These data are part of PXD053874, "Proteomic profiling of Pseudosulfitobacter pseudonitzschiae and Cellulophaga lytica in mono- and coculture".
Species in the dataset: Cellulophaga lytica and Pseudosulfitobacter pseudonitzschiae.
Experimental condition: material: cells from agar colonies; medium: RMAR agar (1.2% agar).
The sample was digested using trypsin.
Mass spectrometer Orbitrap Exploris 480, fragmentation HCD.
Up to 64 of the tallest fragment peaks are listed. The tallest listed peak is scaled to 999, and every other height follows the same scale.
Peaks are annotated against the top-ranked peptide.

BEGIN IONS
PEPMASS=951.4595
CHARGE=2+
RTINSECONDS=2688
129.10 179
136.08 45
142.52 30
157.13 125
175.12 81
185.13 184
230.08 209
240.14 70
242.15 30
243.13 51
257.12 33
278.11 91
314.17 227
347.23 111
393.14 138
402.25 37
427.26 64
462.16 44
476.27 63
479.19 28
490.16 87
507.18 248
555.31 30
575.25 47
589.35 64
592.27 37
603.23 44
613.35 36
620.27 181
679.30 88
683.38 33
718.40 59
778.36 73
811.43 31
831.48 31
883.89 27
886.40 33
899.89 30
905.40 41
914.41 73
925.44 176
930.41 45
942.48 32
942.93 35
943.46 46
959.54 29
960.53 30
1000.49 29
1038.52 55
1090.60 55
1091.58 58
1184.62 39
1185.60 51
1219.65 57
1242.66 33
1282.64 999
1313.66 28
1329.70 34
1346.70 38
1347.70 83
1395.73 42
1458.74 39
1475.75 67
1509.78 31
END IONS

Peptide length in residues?
The peptide is 16 residues long.

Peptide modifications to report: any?
Negative.

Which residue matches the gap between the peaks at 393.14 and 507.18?
The residue mass of asparagine (N) is 114.04, which matches the gap of 114.04.

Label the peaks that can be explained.
175.12 = y1, 679.30 = y6, 778.36 = y7, 925.44 = y8, 1038.52 = y9, 1185.60 = y10, 1282.64 = y11, 1395.73 = y12, 1509.78 = y13, 230.08 = b2, 393.14 = b3, 507.18 = b4, 620.27 = b5, 490.16 = b4-NH3, 479.19 = a4, 592.27 = a5, 278.11 = int. NY, 136.08 = immonium Y

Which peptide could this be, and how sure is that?
DNYNIPFIFVTSNSDR
P(correct): 99%
Looks chimeric with: ALELQQQMQIELEKLS/2 at m/z 951.01, with 185.13 = b2, 314.17 = b3, 347.23 = y3, 427.26 = b4, 476.27 = y4, 555.31 = b5, 589.35 = y5, 683.38 = b6, 718.40 = y6, 811.43 = b7, 831.48 = y7, 959.54 = y8, 1346.70 = y11